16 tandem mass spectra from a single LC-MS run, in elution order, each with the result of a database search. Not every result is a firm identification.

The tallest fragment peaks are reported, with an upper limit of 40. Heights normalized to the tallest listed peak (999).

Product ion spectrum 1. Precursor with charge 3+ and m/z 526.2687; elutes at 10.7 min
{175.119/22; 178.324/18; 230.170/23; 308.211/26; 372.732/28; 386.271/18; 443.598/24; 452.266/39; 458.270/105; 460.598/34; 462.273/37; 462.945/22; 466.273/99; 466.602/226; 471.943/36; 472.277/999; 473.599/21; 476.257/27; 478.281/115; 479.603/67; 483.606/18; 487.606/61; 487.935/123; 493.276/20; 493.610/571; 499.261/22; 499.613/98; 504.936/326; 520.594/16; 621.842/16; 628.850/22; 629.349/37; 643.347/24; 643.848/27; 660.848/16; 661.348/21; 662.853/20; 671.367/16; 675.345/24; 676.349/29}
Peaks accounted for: [(175.12, "y1 +R"), (386.27, "b1 +[TMT6plex]-R"), (671.37, "b4-H3PO4"), (493.61, "parent-H3PO4+++"), (504.94, "parent-CH4SO+++"), (520.59, "parent-NH3+++"), (230.17, "intact tag")]
Assignment: [TMT6plex]-RS[Phospho]SEEM[Oxidation]K[TMT6plex]R, probability 55%; else [TMT6plex]-RSS[Phospho]EEM[Oxidation]K[TMT6plex]R, probability 35%

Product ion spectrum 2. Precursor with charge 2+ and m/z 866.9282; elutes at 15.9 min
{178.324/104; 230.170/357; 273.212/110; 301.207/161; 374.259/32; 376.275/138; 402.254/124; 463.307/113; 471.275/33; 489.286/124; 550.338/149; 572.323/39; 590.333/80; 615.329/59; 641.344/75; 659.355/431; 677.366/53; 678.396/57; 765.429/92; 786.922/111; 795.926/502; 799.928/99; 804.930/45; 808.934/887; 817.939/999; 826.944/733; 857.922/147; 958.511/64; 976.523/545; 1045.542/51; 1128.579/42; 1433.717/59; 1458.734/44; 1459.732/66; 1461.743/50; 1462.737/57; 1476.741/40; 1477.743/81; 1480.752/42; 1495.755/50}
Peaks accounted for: [(376.28, "y1 +K[TMT6plex]"), (463.31, "y2 +S"), (550.34, "y3 +S"), (678.40, "y4 +Q"), (765.43, "y5 +S"), (976.52, "y7 +PN"), (301.21, "b1 +[TMT6plex]-A"), (402.25, "b2 +T"), (489.29, "b3 +S"), (590.33, "b4 +T"), (958.51, "y7-H2O"), (1045.54, "y8-H3PO4"), (471.28, "b3-H2O"), (572.32, "b4-H2O"), (659.36, "b5-H3PO4"), (273.21, "a1"), (374.26, "a2"), (817.94, "parent-H3PO4++"), (857.92, "parent-H2O++"), (230.17, "intact tag")]
Assignment: [TMT6plex]-ATSTS[Phospho]PNSQSSK[TMT6plex], probability 99%

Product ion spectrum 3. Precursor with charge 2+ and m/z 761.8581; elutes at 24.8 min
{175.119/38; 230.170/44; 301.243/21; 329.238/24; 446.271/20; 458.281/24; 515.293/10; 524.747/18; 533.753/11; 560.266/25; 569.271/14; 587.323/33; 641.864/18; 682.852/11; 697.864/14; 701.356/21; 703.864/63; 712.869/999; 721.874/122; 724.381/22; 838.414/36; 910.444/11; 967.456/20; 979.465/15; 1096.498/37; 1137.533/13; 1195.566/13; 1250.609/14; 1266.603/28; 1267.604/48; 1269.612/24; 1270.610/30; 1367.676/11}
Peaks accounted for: [(175.12, "y1 +R"), (446.27, "y4 +SAL"), (329.24, "b1 +[TMT6plex]-V"), (458.28, "b2 +E"), (587.32, "b3 +E"), (724.38, "b4 +H"), (910.44, "b6 +GE"), (515.29, "y5-H3PO4"), (701.36, "y7-H3PO4"), (838.41, "y8-H3PO4"), (967.46, "y9-H3PO4"), (1096.50, "y10-H3PO4"), (979.47, "b7-H3PO4"), (533.75, "b8-H3PO4++"), (1137.53, "b9-H3PO4"), (569.27, "b9-H3PO4++"), (1250.61, "b10-H3PO4"), (301.24, "a1"), (712.87, "parent-H3PO4++"), (230.17, "intact tag")]
Assignment: [TMT6plex]-VEEHGES[Phospho]SALR, probability 98%

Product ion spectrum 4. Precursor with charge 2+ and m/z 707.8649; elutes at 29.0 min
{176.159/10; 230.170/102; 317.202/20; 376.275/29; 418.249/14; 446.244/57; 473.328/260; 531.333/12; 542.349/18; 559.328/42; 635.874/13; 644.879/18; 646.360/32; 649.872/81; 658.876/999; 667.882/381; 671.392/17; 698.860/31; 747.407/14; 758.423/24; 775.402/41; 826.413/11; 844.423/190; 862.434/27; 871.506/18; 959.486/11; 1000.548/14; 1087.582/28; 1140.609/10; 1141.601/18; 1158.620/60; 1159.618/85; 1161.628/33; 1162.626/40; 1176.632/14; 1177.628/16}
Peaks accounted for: [(376.28, "y1 +K[TMT6plex]"), (473.33, "y2 +P"), (317.20, "b1 +[TMT6plex]-S"), (446.24, "b2 +E"), (559.33, "b3 +I"), (646.36, "b4 +S"), (671.39, "y4-H3PO4"), (758.42, "y5-H3PO4"), (871.51, "y6-H3PO4"), (1000.55, "y7-H3PO4"), (844.42, "b6-H3PO4"), (418.25, "a2"), (531.33, "a3"), (658.88, "parent-H3PO4++"), (698.86, "parent-H2O++"), (230.17, "intact tag")]
Assignment: [TMT6plex]-SEIST[Phospho]DPK[TMT6plex], probability 98%

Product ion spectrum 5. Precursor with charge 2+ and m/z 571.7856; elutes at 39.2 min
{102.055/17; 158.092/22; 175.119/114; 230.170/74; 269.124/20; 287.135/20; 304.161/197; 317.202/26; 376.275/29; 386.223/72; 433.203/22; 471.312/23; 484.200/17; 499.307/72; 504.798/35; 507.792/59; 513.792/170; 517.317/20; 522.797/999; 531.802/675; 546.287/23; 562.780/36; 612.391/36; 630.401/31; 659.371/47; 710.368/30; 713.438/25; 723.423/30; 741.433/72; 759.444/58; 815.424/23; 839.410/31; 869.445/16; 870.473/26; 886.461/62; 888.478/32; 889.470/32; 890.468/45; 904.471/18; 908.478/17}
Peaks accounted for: [(175.12, "y1 +R"), (304.16, "y2 +E"), (433.20, "y3 +E"), (546.29, "y4 +L"), (659.37, "y5 +I"), (317.20, "b1 +[TMT6plex]-S"), (484.20, "b2 +S[Phospho]"), (710.37, "b4 +IL"), (839.41, "b5 +E"), (158.09, "y1-NH3"), (287.14, "y2-NH3"), (386.22, "b2-H3PO4"), (499.31, "b3-H3PO4"), (612.39, "b4-H3PO4"), (741.43, "b5-H3PO4"), (870.47, "b6-H3PO4"), (522.80, "parent-H3PO4++"), (562.78, "parent-H2O++"), (102.06, "imm E"), (230.17, "intact tag")]
Assignment: [TMT6plex]-SS[Phospho]ILEER, probability 95%

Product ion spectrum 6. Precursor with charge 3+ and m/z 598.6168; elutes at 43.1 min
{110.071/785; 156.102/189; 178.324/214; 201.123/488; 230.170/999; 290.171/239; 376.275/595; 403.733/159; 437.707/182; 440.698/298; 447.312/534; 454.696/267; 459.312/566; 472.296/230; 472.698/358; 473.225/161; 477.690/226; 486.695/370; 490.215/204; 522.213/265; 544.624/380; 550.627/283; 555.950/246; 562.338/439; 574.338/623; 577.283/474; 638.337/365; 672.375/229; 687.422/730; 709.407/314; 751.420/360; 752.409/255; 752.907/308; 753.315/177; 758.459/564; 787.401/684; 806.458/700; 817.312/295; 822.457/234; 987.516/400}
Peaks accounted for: [(376.28, "y1 +K[TMT6plex]"), (638.34, "y3 +DM[Oxidation]"), (751.42, "y4 +L"), (822.46, "y5 +A"), (486.70, "b6++"), (522.21, "b7++ +A"), (459.31, "y2-CH4SO"), (574.34, "y3-CH4SO"), (687.42, "y4-CH4SO"), (758.46, "y5-CH4SO"), (817.31, "b5-H2O"), (437.71, "b6-H3PO4++"), (477.69, "b6-H2O++"), (473.23, "b7-H3PO4++"), (577.28, "parent-CH4SO+++"), (110.07, "imm H"), (230.17, "intact tag")]
Assignment: [TMT6plex]-S[Phospho]GM[Oxidation]FSHALDM[Oxidation]K[TMT6plex], probability 65%; else [TMT6plex]-SGM[Oxidation]FS[Phospho]HALDM[Oxidation]K[TMT6plex], probability 25%

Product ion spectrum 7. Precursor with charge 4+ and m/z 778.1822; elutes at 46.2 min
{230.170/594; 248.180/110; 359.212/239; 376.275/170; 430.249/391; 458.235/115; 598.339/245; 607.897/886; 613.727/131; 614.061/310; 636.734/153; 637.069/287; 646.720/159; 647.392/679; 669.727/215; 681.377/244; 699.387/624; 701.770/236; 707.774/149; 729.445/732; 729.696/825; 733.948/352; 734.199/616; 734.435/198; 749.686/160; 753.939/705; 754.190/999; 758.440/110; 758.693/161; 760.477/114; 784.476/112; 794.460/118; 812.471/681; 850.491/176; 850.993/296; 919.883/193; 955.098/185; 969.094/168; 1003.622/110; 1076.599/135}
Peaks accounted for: [(376.28, "y1 +K[TMT6plex]"), (647.39, "y4 +PSS"), (760.48, "y5 +I"), (607.90, "y7++ +PK[TMT6plex]"), (359.21, "b1 +[TMT6plex]-E"), (430.25, "b2 +A"), (598.34, "b4 +PA"), (699.39, "b5 +T"), (812.47, "b6 +L"), (681.38, "b5-H2O"), (794.46, "b6-H2O"), (784.48, "a6"), (230.17, "intact tag")]
Assignment: [TMT6plex]-EAPATLPPS[Phospho]PTK[TMT6plex]S[Phospho]PK[TMT6plex]IPSSK[TMT6plex], probability 80%; else [TMT6plex]-EAPATLPPSPT[Phospho]K[TMT6plex]S[Phospho]PK[TMT6plex]IPSSK[TMT6plex], probability 10%; else [TMT6plex]-EAPATLPPS[Phospho]PT[Phospho]K[TMT6plex]SPK[TMT6plex]IPSSK[TMT6plex], probability 10%

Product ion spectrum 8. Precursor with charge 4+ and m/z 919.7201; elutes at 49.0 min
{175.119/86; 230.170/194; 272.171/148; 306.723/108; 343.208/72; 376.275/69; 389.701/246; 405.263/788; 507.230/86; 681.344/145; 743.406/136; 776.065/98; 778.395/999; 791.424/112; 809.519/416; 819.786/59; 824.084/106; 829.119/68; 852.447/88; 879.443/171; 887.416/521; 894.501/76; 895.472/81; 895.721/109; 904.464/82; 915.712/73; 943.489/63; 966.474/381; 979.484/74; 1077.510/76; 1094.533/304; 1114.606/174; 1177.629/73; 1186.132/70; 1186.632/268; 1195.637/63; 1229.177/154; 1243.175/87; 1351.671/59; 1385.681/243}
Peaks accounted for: [(175.12, "y1 +R"), (272.17, "y2 +P"), (343.21, "y3 +A"), (681.34, "y7"), (778.40, "y8 +P"), (389.70, "y8++"), (879.44, "y9 +T"), (966.47, "y10 +S"), (1094.53, "y11 +Q"), (1351.67, "y14 +SGI"), (306.72, "b3++ +[TMT6plex]-LLR"), (943.49, "b14++"), (1077.51, "y11-NH3"), (809.52, "b5-H3PO4"), (405.26, "b5-H3PO4++"), (894.50, "b14-H3PO4++"), (1186.13, "b21-H3PO4++"), (507.23, "PGSGHA internal"), (230.17, "intact tag")]
Assignment: [TMT6plex]-LLRQS[Phospho]PPLAGREEEPGLGDSGIQSTPGSGHAPR, probability 90%

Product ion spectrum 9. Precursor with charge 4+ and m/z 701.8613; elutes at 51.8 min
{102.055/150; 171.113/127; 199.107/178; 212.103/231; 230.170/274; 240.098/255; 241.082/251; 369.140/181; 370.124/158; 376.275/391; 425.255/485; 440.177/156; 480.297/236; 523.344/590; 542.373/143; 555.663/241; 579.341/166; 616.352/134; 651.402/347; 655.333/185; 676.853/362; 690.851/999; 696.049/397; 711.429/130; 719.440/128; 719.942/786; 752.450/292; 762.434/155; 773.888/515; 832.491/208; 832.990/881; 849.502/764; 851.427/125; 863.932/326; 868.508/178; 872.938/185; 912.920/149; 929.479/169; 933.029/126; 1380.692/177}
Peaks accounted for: [(376.28, "y1 +K[TMT6plex]"), (523.34, "y2 +F"), (651.40, "y3 +Q"), (752.45, "y4 +T"), (849.50, "y5 +P"), (425.26, "y5++"), (655.33, "b10++"), (1380.69, "b11 +A"), (690.85, "b11++"), (773.89, "b13-H3PO4++"), (872.94, "b15-H3PO4++"), (912.92, "b15-H2O++"), (929.48, "b16-H3PO4++"), (171.11, "PT-CO internal"), (199.11, "PT internal"), (102.06, "imm E"), (230.17, "intact tag")]
Assignment: [TMT6plex]-EASRPPEEPSAPS[Phospho]PTLPTQFK[TMT6plex], probability 90%

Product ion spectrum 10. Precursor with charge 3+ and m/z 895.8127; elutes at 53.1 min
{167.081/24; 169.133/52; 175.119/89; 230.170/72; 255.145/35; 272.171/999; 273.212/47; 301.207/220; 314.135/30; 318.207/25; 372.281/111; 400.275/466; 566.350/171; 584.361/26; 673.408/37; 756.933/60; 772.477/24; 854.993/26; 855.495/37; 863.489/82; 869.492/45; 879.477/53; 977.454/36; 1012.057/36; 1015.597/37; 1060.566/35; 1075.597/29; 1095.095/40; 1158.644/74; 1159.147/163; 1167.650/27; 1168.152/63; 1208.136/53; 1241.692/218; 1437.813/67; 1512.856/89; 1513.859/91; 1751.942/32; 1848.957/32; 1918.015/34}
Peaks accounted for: [(175.12, "y1 +R"), (272.17, "y2 +P"), (1512.86, "y12"), (756.93, "y12++"), (854.99, "y14++ +PV"), (301.21, "b1 +[TMT6plex]-A"), (400.28, "b2 +V"), (584.36, "b4 +PS"), (977.45, "b7 +PS[Phospho]E"), (255.15, "y2-NH3"), (566.35, "b4-H2O"), (879.48, "b7-H3PO4"), (1075.60, "b9-H3PO4"), (1158.64, "b19-H3PO4++"), (273.21, "a1"), (372.28, "a2"), (314.14, "PES internal"), (673.41, "SIK[TMT6plex]D internal"), (230.17, "intact tag"), (855.50, "y14++ M+1"), (1159.15, "b19-H3PO4++ M+1"), (1513.86, "y12 M+1")]
Assignment: [TMT6plex]-AVPSPS[Phospho]EPVPESGVVSIK[TMT6plex]DPR, probability 75%; else [TMT6plex]-AVPS[Phospho]PSEPVPESGVVSIK[TMT6plex]DPR, probability 15%

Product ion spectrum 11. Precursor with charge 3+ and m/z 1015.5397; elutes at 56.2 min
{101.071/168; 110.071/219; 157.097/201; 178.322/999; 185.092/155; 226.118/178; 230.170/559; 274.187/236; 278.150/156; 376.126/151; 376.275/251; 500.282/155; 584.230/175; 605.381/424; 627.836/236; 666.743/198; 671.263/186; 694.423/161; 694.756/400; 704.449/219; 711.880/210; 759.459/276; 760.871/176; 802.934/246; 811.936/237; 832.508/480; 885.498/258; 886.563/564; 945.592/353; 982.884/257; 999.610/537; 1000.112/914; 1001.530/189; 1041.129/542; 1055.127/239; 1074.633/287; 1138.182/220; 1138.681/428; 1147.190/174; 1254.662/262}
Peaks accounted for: [(376.28, "y1 +K[TMT6plex]"), (605.38, "y4 +GAT"), (704.45, "y5 +V"), (832.51, "y7 +GA"), (945.59, "y8 +I"), (1074.63, "y9 +E"), (885.50, "b6"), (760.87, "b12++"), (1254.66, "b10-H3PO4"), (627.84, "b10-H3PO4++"), (711.88, "b12-H3PO4++"), (811.94, "b14-H3PO4++"), (1001.53, "b17-H3PO4++"), (982.88, "parent-H3PO4+++"), (110.07, "imm H"), (230.17, "intact tag")]
Assignment: [TMT6plex]-SVRPTDSNVS[Phospho]PAISIHEIGAVGATK[TMT6plex], probability 60%; else [TMT6plex]-SVRPTDS[Phospho]NVSPAISIHEIGAVGATK[TMT6plex], probability 25%

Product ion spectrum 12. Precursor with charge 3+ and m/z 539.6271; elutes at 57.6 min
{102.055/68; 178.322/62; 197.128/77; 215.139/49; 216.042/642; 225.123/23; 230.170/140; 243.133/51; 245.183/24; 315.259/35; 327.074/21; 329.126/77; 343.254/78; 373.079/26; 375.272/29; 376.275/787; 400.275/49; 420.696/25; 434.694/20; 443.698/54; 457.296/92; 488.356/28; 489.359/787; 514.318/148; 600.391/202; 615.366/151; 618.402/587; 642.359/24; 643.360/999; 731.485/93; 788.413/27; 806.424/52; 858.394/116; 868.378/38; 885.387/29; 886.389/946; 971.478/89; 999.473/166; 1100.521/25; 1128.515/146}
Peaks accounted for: [(376.28, "y1 +K[TMT6plex]"), (489.36, "y2 +L"), (245.18, "y2++"), (618.40, "y3 +E"), (731.49, "y4 +I"), (343.25, "b1 +[TMT6plex]-I"), (400.28, "b2 +G"), (457.30, "b3 +G"), (514.32, "b4 +G"), (643.36, "b5 +E"), (886.39, "b6 +Y[Phospho]"), (999.47, "b7 +I"), (1128.52, "b8 +E"), (600.39, "y3-H2O"), (868.38, "b6-H2O"), (315.26, "a1"), (615.37, "a5"), (858.39, "a6"), (971.48, "a7"), (1100.52, "a8"), (215.14, "IE-CO internal"), (225.12, "IE-H2O internal"), (243.13, "IE internal"), (373.08, "EY[Phospho] internal"), (102.06, "imm E"), (216.04, "imm Y(ph)"), (230.17, "intact tag")]
Assignment: [TMT6plex]-IGGGEY[Phospho]IELK[TMT6plex], probability 99%

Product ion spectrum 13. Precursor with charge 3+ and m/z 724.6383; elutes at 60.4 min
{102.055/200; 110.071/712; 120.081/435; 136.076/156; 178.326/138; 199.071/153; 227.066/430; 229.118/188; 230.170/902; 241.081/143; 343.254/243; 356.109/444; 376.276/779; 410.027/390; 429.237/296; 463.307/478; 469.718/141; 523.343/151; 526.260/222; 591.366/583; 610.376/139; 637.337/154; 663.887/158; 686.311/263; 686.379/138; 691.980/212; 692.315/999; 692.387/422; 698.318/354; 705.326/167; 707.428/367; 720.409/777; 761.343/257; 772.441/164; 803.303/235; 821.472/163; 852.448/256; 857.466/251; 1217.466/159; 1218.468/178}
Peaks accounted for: [(376.28, "y1 +K[TMT6plex]"), (463.31, "y2 +S"), (591.37, "y3 +Q"), (720.41, "y4 +E"), (857.47, "y5 +H"), (429.24, "y5++"), (803.30, "b5"), (705.33, "b5-H3PO4"), (1217.47, "b9-H3PO4"), (691.98, "parent-H3PO4+++"), (102.06, "imm E"), (110.07, "imm H"), (120.08, "imm F"), (230.17, "intact tag"), (1218.47, "b9-H3PO4 M+1")]
Assignment: [TMT6plex]-C[Methylthio]SS[Phospho]GLFC[Methylthio]SEHEQSK[TMT6plex], probability 50%; else [TMT6plex]-C[Methylthio]S[Phospho]SGLFC[Methylthio]SEHEQSK[TMT6plex], probability 35%

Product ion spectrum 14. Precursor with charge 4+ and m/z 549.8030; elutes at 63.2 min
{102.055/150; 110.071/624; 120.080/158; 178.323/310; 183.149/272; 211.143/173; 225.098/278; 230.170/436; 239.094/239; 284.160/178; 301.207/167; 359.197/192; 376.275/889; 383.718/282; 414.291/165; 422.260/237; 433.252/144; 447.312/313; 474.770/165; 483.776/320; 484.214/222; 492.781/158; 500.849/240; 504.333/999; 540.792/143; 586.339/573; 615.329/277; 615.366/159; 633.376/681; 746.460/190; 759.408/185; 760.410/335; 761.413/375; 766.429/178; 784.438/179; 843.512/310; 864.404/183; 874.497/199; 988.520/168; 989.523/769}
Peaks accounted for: [(376.28, "y1 +K[TMT6plex]"), (447.31, "y2 +A"), (504.33, "y3 +G"), (633.38, "y4 +E"), (746.46, "y5 +L"), (843.51, "y6 +P"), (422.26, "y6++"), (615.37, "y4-H2O"), (492.78, "y8-NH3++"), (586.34, "b4-H3PO4"), (784.44, "b6-H3PO4"), (864.40, "b6-H2O"), (102.06, "imm E"), (230.17, "intact tag")]
Assignment: [TMT6plex]-SLSS[Phospho]PTVTLSAPLEGAK[TMT6plex], probability 65%; else [TMT6plex]-SLS[Phospho]SPTVTLSAPLEGAK[TMT6plex], probability 25%; else [TMT6plex]-S[Phospho]LSSPTVTLSAPLEGAK[TMT6plex], probability 5%

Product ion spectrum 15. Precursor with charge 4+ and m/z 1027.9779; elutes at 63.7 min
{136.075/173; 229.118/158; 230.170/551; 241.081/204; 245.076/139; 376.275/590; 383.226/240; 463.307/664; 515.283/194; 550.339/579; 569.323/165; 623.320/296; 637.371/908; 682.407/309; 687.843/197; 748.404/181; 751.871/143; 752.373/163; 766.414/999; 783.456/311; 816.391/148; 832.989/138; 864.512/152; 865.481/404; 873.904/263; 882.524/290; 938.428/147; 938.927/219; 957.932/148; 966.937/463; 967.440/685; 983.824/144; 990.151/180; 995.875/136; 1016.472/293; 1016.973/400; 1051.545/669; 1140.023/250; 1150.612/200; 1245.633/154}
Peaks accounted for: [(376.28, "y1 +K[TMT6plex]"), (463.31, "y2 +S"), (550.34, "y3 +S"), (637.37, "y4 +S"), (766.41, "y5 +E"), (865.48, "y6 +V"), (1051.55, "y8 +GE"), (1150.61, "y9 +V"), (569.32, "b3 +[TMT6plex]-THT"), (682.41, "b4 +L"), (783.46, "b5 +T"), (882.52, "b6 +V"), (515.28, "b7++ +M[Oxidation]"), (1245.63, "b9 +TD"), (623.32, "b9++"), (687.84, "b10++ +E"), (751.87, "b11++ +Q"), (816.39, "b12++ +E"), (873.90, "b13++ +D"), (938.43, "b14++ +E"), (966.94, "b15++ +G"), (1016.47, "b16++ +V"), (748.40, "y5-H2O"), (383.23, "b5-H2O++"), (864.51, "b6-H2O"), (957.93, "b15-H2O++"), (1140.02, "b18-NH3++"), (229.12, "EV internal"), (245.08, "DE internal"), (136.08, "imm Y"), (230.17, "intact tag"), (752.37, "b11++ M+1"), (938.93, "b14++ M+1"), (967.44, "b15++ M+1"), (1016.97, "b16++ M+1")]
Assignment: [TMT6plex]-THTLTVM[Oxidation]TDEQEDEGVYTC[Methylthio]VATNEVGEVESSSK[TMT6plex], probability 99%

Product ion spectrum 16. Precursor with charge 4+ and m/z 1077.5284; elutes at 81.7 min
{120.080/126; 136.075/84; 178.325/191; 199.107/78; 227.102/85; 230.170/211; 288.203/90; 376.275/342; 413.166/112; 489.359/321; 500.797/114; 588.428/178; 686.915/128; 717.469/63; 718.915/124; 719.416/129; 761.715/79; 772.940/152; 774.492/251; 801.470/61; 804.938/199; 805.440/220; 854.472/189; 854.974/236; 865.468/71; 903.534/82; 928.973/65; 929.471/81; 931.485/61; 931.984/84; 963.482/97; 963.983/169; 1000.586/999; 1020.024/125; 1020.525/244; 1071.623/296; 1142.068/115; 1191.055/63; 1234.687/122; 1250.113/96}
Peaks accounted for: [(376.28, "y1 +K[TMT6plex]"), (489.36, "y2 +L"), (588.43, "y3 +V"), (717.47, "y4 +E"), (774.49, "y5 +G"), (903.53, "y6 +E"), (1000.59, "y7 +P"), (500.80, "y7++"), (1071.62, "y8 +A"), (1234.69, "y9 +Y"), (865.47, "b5"), (718.92, "b8++ +K[TMT6plex]VD"), (804.94, "b10++ +GD"), (854.47, "b11++ +V"), (928.97, "b12++ +C[Methylthio]"), (1020.53, "y17-NH3++"), (801.47, "b5-CH4SO"), (963.48, "b13-H3PO4++"), (1020.02, "b14-H3PO4++"), (199.11, "PE-CO internal"), (227.10, "PE internal"), (413.17, "PEGE internal"), (120.08, "imm F"), (136.08, "imm Y"), (230.17, "intact tag"), (719.42, "b8++ M+1"), (805.44, "b10++ M+1"), (854.97, "b11++ M+1"), (929.47, "b12++ M+1"), (963.98, "b13-H3PO4++ M+1")]
Assignment: [TMT6plex]-M[Oxidation]FIIDK[TMT6plex]VDGDVC[Methylthio]S[Phospho]LNEFSITGSTYAPEGEVLK[TMT6plex], probability 65%; else [TMT6plex]-M[Oxidation]FIIDK[TMT6plex]VDGDVC[Methylthio]SLNEFS[Phospho]ITGSTYAPEGEVLK[TMT6plex], probability 10%; else [TMT6plex]-M[Oxidation]FIIDK[TMT6plex]VDGDVC[Methylthio]SLNEFSITGS[Phospho]TYAPEGEVLK[TMT6plex], probability 5%

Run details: The origin of the sample is Mus musculus. Cleavage enzyme: trypsin. Spectrometer: Orbitrap Fusion Lumos.